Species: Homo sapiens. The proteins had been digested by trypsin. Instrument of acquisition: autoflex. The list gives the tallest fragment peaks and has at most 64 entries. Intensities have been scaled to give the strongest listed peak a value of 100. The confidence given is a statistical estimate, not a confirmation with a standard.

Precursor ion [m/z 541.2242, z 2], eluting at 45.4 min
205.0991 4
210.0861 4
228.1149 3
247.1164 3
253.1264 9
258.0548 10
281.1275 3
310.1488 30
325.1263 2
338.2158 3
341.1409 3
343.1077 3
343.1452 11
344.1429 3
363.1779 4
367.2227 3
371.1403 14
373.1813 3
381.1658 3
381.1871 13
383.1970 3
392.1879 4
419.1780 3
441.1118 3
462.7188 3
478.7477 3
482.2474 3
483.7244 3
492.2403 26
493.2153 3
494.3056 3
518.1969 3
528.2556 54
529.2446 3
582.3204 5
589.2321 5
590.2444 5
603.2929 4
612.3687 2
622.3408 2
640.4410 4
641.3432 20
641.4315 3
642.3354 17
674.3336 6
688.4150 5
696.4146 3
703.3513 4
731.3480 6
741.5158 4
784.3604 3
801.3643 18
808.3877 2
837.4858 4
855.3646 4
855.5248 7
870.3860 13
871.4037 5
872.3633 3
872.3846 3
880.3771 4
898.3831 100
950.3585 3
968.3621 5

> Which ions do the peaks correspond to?
y2 at 253.1264, y3 at 310.1488, y4 at 381.1871, y5 at 528.2556, y6 at 641.3432, y7 at 801.3643, y8 at 968.3621, b3 at 441.1118, y4-H2O at 363.1779, y8-H3PO4 at 870.3860, y8-H2O at 950.3585, b3-H3PO4 at 343.1452, b5-H3PO4 at 603.2929, b6-H3PO4 at 674.3336, b7-H3PO4 at 731.3480, parent-H3PO4 2+ at 492.2403, FAGP internal at 373.1813

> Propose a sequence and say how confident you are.
LS(ph)C(cam)LFAGPH, 0.99

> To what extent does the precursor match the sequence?
The calculated m/z comes out at 541.2305, for an error of -11.6 ppm.

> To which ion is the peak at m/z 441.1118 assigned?
The ion observed at m/z 441.1118 is b3. It represents the first 3 residues (LSC), charge 1+.